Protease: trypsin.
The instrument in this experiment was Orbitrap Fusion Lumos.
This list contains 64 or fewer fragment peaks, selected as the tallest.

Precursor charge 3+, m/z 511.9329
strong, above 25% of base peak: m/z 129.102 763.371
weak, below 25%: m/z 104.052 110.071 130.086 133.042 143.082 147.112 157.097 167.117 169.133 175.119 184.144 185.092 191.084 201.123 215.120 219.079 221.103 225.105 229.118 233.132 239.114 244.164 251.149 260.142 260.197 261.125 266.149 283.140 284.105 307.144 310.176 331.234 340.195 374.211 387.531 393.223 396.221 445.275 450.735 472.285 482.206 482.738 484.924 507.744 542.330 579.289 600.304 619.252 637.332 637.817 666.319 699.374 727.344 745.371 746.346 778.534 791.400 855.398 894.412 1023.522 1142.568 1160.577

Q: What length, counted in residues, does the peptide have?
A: Number of residues: 13.

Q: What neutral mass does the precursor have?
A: 1532.777 Da = 3 × (m/z − 1.00728).

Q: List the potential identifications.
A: M[Oxidation]LLHSEQHPGQLK - 99%

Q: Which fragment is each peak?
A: 104.052 -> immonium M | 110.071 -> immonium H | 129.102 -> y1-H2O+ | 130.086 -> y1-NH3+ | 147.112 -> y1+ | 233.132 -> a2+ | 260.197 -> y2+ | 261.125 -> b2+ | 283.140 -> PGQ internal | 340.195 -> y6++ | 374.211 -> b3+ | 387.531 -> y10+++ | 396.221 -> PGQL internal | 445.275 -> y4+ | 542.330 -> y5+ | 637.332 -> y11++ | 727.344 -> b6+ | 791.400 -> b7-CH4SO+ | 855.398 -> b7+ | 1023.522 -> y9+ | 1142.568 -> y10-H2O+ | 1160.577 -> y10+